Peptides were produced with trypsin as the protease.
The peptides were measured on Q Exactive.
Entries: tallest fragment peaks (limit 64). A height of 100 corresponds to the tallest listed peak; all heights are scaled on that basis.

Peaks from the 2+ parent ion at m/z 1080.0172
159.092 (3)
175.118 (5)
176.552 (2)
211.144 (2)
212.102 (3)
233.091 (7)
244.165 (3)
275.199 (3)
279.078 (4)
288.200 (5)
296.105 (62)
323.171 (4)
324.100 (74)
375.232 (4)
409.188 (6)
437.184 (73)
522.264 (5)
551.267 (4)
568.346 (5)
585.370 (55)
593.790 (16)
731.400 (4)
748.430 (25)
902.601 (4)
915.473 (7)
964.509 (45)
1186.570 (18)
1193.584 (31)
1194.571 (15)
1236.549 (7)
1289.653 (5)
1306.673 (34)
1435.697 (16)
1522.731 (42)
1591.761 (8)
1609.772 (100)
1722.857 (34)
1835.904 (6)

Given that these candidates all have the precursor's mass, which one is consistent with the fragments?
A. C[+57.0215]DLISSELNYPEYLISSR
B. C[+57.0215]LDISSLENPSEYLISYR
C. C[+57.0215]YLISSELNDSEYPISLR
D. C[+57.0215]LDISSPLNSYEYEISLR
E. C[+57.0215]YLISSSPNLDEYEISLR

C, C[+57.0215]YLISSELNDSEYPISLR. b and y ions matched: 2 for A, 1 for B, 15 for C, 3 for D and 10 for E.

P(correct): 0.99
Annotation:
1609.772  y14
324.100  b2
437.184  b3
296.105  a2
585.370  y5
964.509  y8
1522.731  y13
1722.857  y15
1306.673  y11
1193.584  y10
748.430  y6
1435.697  y12
1591.761  y14-18
409.188  a3
1835.904  y16
175.118  y1
1289.653  y11-17
568.346  y5-17
288.200  y2
375.232  y3
731.400  y6-17
211.144  internal-PI